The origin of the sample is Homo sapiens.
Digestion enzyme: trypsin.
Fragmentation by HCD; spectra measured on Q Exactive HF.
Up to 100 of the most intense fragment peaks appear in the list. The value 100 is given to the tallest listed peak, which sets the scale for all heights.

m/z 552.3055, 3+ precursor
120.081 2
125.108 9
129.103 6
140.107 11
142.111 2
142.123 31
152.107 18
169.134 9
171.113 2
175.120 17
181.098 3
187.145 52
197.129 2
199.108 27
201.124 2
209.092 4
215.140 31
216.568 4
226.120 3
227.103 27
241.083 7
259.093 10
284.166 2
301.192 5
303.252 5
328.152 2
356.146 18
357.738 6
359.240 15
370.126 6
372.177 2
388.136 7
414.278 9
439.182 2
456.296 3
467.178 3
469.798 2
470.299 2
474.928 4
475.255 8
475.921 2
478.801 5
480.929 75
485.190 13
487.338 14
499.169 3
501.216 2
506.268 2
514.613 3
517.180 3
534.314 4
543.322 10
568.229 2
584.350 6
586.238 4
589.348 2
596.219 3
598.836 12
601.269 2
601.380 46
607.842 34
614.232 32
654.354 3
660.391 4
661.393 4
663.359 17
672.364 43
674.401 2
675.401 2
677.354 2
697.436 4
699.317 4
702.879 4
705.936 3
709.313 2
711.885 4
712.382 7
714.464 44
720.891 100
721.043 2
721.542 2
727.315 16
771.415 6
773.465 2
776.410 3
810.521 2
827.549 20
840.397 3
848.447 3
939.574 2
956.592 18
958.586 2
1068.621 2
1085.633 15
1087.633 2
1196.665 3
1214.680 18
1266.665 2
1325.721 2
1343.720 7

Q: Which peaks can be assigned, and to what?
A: y1 (175.120); y2 (359.240); y3 (487.338); y4 (601.380); y4^2 (301.192); y5 (714.464); y5^2 (357.738); y6 (827.549); y6^2 (414.278); y7 (956.592); y7^2 (478.801); y8 (1085.633); y8^2 (543.322); y9 (1214.680); y9^2 (607.842); y10 (1343.720); y10^2 (672.364); y11^2 (720.891); y11^3 (480.929); y12^2 (771.415); y12^3 (514.613); b2 (215.140); b6 (699.317); y4-NH3 (584.350); y5-NH3 (697.436); y6-NH3 (810.521); y7-NH3 (939.574); y7-H2O^2 (469.798); y8-H2O^2 (534.314); y9-H2O (1196.665); y9-H2O^2 (598.836); y10-H2O (1325.721); y10-H2O^2 (663.359); y11-H2O^2 (711.885); y11-NH3^2 (712.382); b2-H2O (197.129); a2 (187.145); internal TP-CO (171.113); internal TP-H2O (181.098); internal TP (199.108); internal PE-H2O (209.092); internal PE (227.103); internal EE-H2O (241.083); internal EE (259.093); internal TPE (328.152); internal PEE (356.146); internal EEE-H2O (370.126); internal EEI (372.177); internal EEE (388.136); internal PEEE (485.190); internal EEEE (517.180); internal PEEEE (614.232); internal PEEEEI (727.315)

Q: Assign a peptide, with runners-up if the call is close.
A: LTPEEEEILNKK[+56.0262]R (good, 85%)